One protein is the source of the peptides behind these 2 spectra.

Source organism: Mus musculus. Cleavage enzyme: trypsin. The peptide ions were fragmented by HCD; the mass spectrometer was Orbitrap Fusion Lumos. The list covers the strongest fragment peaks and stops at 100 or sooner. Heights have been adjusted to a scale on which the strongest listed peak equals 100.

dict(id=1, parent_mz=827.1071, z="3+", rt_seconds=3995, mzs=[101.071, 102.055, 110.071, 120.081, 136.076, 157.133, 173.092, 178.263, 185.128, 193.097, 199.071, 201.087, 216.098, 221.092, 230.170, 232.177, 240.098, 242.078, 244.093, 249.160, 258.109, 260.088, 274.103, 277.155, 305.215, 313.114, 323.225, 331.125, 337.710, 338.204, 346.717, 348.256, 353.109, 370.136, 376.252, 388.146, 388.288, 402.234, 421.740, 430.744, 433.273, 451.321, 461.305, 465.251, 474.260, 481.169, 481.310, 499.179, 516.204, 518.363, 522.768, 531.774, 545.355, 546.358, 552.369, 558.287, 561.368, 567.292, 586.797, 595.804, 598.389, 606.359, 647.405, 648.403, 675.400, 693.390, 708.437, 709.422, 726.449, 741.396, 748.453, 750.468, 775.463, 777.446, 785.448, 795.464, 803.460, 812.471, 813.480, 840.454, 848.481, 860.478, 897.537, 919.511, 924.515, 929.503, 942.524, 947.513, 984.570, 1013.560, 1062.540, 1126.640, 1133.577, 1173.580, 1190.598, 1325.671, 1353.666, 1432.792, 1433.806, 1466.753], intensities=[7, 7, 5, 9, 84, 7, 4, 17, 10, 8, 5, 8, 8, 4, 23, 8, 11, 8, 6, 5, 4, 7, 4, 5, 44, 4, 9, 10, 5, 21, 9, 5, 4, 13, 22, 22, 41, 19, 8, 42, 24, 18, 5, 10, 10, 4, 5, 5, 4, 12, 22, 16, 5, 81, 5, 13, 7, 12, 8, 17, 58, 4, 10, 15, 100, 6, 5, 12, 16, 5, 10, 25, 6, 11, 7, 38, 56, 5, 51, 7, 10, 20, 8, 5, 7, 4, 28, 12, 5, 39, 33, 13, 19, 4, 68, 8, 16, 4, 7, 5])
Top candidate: [TMTpro]-AGLEQGSDAGYLAESQK[TMTpro]F, probability 0.99
Peak annotations:
101.071	Imm-Q
102.055	Imm-E
120.081	Imm-F
136.076	Imm-Y
157.133	int. LA-CO
173.092	int. AE-CO
185.128	int. LA
193.097	int. GY-CO
201.087	int. AE
216.098	int. SQ
221.092	int. GY
240.098	int. EQ-H2O
242.078	int. GSD-H2O
244.093	int. DAG
249.160	int. YL-CO
258.109	int. EQ
260.088	int. GSD
274.103	int. SDA
277.155	int. YL
305.215	cleaved tag
331.125	int. GSDA
348.256	a1+
376.252	b1+
388.146	int. QGSD
433.273	b2+
518.363	a3+
546.358	b3+
561.368	int. QK[TMTpro]
598.389	y2+
647.405	a4+
648.403	int. SQK[TMTpro]
675.400	b4+
708.437	y3-H2O+
709.422	y3-NH3+
726.449	y3+
775.463	a5+
777.446	int. ESQK[TMTpro]
785.448	b5-H2O+
795.464	y4-H2O+
803.460	b5+
813.480	y4+
860.478	b6+
924.515	y5-H2O+
929.503	b7-H2O+
942.524	y5+
947.513	b7+
1013.560	y6+
1062.540	b8+
1126.640	y7+
1133.577	b9+
1173.580	b10-NH3+
1190.598	b10+
1325.671	a11+
1353.666	b11+
1466.753	b12+

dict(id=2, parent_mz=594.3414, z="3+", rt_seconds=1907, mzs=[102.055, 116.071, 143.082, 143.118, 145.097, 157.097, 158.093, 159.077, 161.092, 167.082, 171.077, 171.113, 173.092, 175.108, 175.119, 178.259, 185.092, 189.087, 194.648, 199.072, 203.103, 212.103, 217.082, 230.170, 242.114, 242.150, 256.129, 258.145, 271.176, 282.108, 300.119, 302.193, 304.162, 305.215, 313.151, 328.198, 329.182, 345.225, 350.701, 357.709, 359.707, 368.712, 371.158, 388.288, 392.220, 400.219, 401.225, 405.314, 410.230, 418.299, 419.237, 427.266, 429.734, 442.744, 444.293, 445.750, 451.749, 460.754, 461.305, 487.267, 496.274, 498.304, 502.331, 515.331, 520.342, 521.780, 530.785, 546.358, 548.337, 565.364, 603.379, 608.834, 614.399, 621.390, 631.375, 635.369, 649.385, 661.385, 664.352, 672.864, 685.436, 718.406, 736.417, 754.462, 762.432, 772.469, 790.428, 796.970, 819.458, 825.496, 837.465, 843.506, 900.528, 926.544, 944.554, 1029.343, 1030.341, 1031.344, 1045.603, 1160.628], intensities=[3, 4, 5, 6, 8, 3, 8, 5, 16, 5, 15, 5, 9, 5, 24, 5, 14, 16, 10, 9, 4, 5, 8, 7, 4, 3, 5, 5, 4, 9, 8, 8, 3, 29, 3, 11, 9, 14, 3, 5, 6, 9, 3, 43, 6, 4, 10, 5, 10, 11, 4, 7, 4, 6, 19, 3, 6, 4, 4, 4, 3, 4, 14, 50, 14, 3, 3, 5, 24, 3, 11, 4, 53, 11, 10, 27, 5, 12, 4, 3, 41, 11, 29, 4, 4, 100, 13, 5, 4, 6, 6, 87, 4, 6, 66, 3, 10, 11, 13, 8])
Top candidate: TSK[TMTpro]DTTASAVAVGLR, probability 0.99
Peak annotations:
143.118	int. AV-CO
145.097	int. TA-CO
157.097	int. VG
158.093	y1-NH3+
159.077	int. AS
161.092	a2+
171.077	b2-H2O+
171.113	int. AV
173.092	int. TA
175.108	int. TT-CO
175.119	y1+
185.092	int. TT-H2O
189.087	b2+
199.072	int. DT-H2O
203.103	int. TT
217.082	int. DT
242.150	int. AVA
258.145	int. SAV
271.176	y2-NH3+
302.193	b3-H2O++
305.215	cleaved tag
328.198	y3-NH3+
329.182	int. ASAV
345.225	y3+
359.707	b4-H2O++
368.712	b4++
410.230	b5-H2O++
419.237	b5++
427.266	y4-NH3+
444.293	y4+
460.754	b6-H2O++
496.274	b7-H2O++
498.304	y5-NH3+
502.331	int. SK[TMTpro]-H2O
515.331	y5+
520.342	int. SK[TMTpro]
548.337	int. K[TMTpro]D
603.379	b3-H2O+
614.399	y6+
621.390	b3+
631.375	int. K[TMTpro]DT-H2O
635.369	int. SK[TMTpro]D
649.385	int. K[TMTpro]DT
685.436	y7+
718.406	b4-H2O+
736.417	b4+
754.462	y8-H2O+
772.469	y8+
796.970	y13++
819.458	b5-H2O+
825.496	y9-H2O+
837.465	b5+
843.506	y9+
926.544	y10-H2O+
944.554	y10+
1045.603	y11+
1160.628	y12+

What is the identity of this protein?
Trifunctional enzyme subunit alpha, mitochondrial (Hadha, Q8BMS1).

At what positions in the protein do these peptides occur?
AGLEQGSDAGYLAESQKF (310-327), TSKDTTASAVAVGLR (517-531).

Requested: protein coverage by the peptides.
Together they cover 33 out of 763 residues (4%).